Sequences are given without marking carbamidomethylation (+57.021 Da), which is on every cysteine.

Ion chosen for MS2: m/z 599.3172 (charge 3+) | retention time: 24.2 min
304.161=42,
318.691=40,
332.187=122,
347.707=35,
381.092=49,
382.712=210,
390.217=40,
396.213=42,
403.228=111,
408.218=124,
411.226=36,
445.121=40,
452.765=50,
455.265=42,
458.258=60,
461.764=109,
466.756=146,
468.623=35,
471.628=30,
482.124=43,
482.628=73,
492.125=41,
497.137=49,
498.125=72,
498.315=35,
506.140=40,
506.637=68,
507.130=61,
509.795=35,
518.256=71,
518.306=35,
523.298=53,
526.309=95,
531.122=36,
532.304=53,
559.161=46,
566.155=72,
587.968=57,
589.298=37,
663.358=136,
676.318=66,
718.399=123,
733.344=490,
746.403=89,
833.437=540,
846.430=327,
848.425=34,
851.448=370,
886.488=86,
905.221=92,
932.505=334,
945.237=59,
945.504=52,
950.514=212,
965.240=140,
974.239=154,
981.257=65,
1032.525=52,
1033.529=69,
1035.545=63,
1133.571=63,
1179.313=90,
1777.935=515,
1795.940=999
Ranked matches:
  RGQLAHTSVLGSADVER - confident, 99%
Calculated mass: 1794.9337 Da | Share of listed intensity explained: 62% | Bonds covered: 12 of 16 | From protein: Beta-lactamase family protein (CCNA_03294, A0A0H3CB89) | Location: 41-57 | Taxon: Caulobacter vibrioides
Peak annotations:
304.161=42 <y2>,
318.691=40 <?>,
332.187=122 <b6++>,
347.707=35 <?>,
381.092=49 <?>,
382.712=210 <b7++>,
390.217=40 <?>,
396.213=42 <?>,
403.228=111 <y3>,
408.218=124 <?>,
411.226=36 <?>,
445.121=40 <?>,
452.765=50 <?>,
455.265=42 <b4>,
458.258=60 <?>,
461.764=109 <?>,
466.756=146 <b9-H2O++>,
468.623=35 <?>,
471.628=30 <?>,
482.124=43 <?>,
482.628=73 <?>,
492.125=41 <?>,
497.137=49 <?>,
498.125=72 <?>,
498.315=35 <a5>,
506.140=40 <?>,
506.637=68 <?>,
507.130=61 <?>,
509.795=35 <?>,
518.256=71 <y4>,
518.306=35 <?>,
523.298=53 <b10-H2O++>,
526.309=95 <b5>,
531.122=36 <?>,
532.304=53 <b10++>,
559.161=46 <?>,
566.155=72 <?>,
587.968=57 <?>,
589.298=37 <y5>,
663.358=136 <b6>,
676.318=66 <y6>,
718.399=123 <?>,
733.344=490 <y7>,
746.403=89 <b7-H2O>,
833.437=540 <b8-H2O>,
846.430=327 <y8>,
848.425=34 <?>,
851.448=370 <b8>,
886.488=86 <?>,
905.221=92 <?>,
932.505=334 <b9-H2O>,
945.237=59 <?>,
945.504=52 <y9>,
950.514=212 <b9>,
965.240=140 <?>,
974.239=154 <?>,
981.257=65 <?>,
1032.525=52 <y10>,
1033.529=69 <?>,
1035.545=63 <?>,
1133.571=63 <y11>,
1179.313=90 <?>,
1777.935=515 <?>,
1795.940=999 <p>

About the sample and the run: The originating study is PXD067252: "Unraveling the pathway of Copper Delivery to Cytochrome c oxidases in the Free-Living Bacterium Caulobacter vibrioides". Organism(s): Caulobacter vibrioides NA1000. Sample details: strain: NA1000; material: whole cells. Enzyme used for proteolysis: trypsin. Spectra were acquired on timsTOF Pro.